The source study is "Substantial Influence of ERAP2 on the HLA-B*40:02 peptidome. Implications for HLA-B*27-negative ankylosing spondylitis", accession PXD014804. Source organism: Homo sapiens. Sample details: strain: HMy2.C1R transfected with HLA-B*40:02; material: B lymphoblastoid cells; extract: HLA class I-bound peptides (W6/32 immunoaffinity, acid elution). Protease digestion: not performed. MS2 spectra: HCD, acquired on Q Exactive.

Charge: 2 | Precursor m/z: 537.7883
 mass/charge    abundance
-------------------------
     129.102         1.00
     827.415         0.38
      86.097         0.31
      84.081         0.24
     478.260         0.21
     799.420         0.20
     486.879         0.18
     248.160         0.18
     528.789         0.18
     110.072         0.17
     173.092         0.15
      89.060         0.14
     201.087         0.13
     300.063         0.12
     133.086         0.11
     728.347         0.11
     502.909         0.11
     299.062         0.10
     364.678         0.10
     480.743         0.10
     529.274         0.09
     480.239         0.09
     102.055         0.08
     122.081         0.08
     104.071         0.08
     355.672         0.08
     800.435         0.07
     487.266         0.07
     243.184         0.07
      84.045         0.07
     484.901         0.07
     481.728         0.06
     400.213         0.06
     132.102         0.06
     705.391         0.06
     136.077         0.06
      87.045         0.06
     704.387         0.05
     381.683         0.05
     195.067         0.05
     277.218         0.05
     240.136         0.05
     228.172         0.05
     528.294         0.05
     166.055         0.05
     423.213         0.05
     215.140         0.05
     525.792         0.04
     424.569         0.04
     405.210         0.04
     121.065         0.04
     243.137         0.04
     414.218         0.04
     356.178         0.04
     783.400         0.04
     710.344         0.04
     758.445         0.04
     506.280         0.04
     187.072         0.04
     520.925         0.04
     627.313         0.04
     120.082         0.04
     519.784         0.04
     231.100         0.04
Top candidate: REHFGTVKT
Est. probability: 90%
PTMs: none | Elemental formula: C47H75N15O14 | Mass error: +0.2 ppm | Share of listed intensity explained: 31% | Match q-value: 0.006 | Protein match: Translin (TSN, Q15631) | Taxon: Homo sapiens | Residues whose order the peaks leave open: R1-H3, F4-T6
What each peak is: 248.160 = y2 | 423.213 = b3 | 728.347 = b6 | 364.678 = b6^2+ | 827.415 = b7 | 478.260 = b8^2+ | 102.055 = y1-H2O | 710.344 = b6-H2O | 355.672 = b6-H2O^2+ | 405.210 = b7-H2O^2+ | 799.420 = a7 | 529.274 = precursor-NH3^2+ | 84.045 = immonium E-H2O | 84.081 = immonium K-NH3 | 110.072 = immonium H | 120.082 = immonium F